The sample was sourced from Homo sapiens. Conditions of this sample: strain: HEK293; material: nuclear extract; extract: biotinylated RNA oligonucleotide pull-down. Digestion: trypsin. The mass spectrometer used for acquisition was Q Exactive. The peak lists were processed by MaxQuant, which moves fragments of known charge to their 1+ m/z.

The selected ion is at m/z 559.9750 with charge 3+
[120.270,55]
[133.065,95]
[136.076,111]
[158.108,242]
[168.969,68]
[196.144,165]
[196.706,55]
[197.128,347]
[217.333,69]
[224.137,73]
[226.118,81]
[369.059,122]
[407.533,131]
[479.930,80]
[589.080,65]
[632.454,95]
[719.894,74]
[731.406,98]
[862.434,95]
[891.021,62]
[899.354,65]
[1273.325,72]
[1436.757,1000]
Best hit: QLPQVLHMSELLNR
How sure: about even, 60%
Precursor neutral mass: 1676.903 Da
Peak labels:
1436.76: y12
731.41: y6
862.43: y7
224.14: b2-H2O